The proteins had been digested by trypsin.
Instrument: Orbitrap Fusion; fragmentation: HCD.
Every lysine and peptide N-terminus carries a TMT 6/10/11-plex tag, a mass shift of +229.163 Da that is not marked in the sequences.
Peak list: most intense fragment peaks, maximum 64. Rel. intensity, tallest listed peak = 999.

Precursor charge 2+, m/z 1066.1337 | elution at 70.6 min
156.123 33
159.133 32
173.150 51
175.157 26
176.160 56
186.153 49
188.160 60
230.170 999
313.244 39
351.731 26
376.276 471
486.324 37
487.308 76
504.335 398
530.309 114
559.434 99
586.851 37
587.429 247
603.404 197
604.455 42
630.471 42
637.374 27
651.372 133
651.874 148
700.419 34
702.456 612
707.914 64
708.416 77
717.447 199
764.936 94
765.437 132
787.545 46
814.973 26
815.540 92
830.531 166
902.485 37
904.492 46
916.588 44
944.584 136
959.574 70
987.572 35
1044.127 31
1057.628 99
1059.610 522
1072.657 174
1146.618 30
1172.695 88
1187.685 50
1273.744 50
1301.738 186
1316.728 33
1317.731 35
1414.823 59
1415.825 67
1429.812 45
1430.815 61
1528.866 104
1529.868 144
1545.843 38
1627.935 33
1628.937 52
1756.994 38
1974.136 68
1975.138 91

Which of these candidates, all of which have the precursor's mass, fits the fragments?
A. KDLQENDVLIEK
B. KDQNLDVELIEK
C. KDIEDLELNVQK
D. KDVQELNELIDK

C, that is, KDIEDLELNVQK. b and y ions matched to peaks: 9 for A, 8 for B, 24 for C and 6 for D.

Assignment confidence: 0.99
Ion assignments:
376.276 → y1
504.335 → y2
603.404 → y3
717.447 → y4
830.531 → y5
959.574 → y6
1072.657 → y7
1187.685 → y8
1316.728 → y9
1429.812 → y10
587.429 → b1
702.456 → b2
815.540 → b3
944.584 → b4
1059.610 → b5
1172.695 → b6
586.851 → b6^2
1301.738 → b7
651.372 → b7^2
1414.823 → b8
707.914 → b8^2
1528.866 → b9
764.936 → b9^2
1627.935 → b10
486.324 → y2-18
487.308 → y2-17
700.419 → y4-17
559.434 → a1
787.545 → a3
916.588 → a4
1273.744 → a7
1057.628 → precursor-17^2
230.170 → tag ion
651.874 → b7^2 iso1
708.416 → b8^2 iso1
765.437 → b9^2 iso1
1317.731 → y9 iso1
1415.825 → b8 iso1
1430.815 → y10 iso1
1529.868 → b9 iso1
1628.937 → b10 iso1